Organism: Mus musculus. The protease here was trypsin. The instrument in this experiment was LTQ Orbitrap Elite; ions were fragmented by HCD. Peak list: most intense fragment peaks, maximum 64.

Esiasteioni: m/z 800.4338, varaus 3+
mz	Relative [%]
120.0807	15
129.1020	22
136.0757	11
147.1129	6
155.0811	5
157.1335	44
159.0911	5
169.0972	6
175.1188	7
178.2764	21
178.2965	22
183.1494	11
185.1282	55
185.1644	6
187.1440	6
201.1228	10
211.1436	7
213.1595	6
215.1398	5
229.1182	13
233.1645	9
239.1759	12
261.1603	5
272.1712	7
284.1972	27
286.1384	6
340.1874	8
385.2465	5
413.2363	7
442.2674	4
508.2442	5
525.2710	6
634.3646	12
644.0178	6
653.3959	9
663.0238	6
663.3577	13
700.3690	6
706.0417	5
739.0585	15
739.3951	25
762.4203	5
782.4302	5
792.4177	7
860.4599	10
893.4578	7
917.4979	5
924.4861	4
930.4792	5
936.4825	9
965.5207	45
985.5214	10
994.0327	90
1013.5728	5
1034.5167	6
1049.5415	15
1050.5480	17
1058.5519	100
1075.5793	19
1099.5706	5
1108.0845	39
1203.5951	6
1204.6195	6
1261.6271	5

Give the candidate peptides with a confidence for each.
* ALVEGPLNNLRESLMQFSKPR (prob. 0.99)

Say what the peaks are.
1058.55 (y18²⁺), 994.03 (y17²⁺), 185.13 (b2), 965.52 (y16²⁺), 157.13 (a2), 1108.08 (y19²⁺), 284.20 (b3), 739.40 (y19³⁺ isotope), 1075.58 (y9-H2O), 1049.54 (y18-H2O²⁺), 120.08 (Imm-F), 739.06 (y19³⁺), 229.12 (internal-VE), 634.36 (y5), 183.15 (internal-PL-CO), 201.12 (internal-SL), 985.52 (y17-NH3²⁺), 860.46 (y14²⁺), 175.12 (y1), 211.14 (internal-PL), 272.17 (y2), 893.46 (y7), 413.24 (b4), 286.14 (internal-VEG), 213.16 (internal-LV), 1204.62 (y10-H2O), 185.16 (internal-LV-CO), 1099.57 (y19-NH3²⁺), 385.25 (a4), 155.08 (internal-GP), 762.42 (y6)